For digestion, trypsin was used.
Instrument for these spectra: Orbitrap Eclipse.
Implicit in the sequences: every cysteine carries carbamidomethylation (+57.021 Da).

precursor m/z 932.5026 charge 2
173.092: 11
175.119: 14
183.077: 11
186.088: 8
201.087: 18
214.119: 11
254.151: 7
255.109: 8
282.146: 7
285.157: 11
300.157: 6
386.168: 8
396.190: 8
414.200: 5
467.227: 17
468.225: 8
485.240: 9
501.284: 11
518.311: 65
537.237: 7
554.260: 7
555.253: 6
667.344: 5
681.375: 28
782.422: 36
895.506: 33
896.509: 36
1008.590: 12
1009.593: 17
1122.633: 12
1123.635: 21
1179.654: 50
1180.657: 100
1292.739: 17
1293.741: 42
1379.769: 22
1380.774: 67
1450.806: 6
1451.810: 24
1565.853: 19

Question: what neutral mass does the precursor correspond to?
Using (m/z − 1.00728) × 2, the mass is 1862.991 Da.

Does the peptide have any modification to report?
Negative.

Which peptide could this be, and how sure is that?
EAVNASLGNLLTYPFVR 99%

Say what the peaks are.
518.311 y4, 1179.654 y10, 896.509 y7 isotope, 782.422 y6, 895.506 y7, 681.375 y5, 1379.769 y12, 201.087 b2, 467.227 b5-H2O, 1292.739 y11, 175.119 y1, 1008.590 y8, 1122.633 y9, 173.092 a2, 501.284 y4-NH3, 214.119 int VN, 183.077 b2-H2O, 285.157 int AVN, 485.240 b5, 186.088 int NA, 396.190 b4-H2O, 554.260 b6-H2O, 282.146 b3-H2O, 1450.806 y13, 300.157 b3, 414.200 b4, 667.344 b7-H2O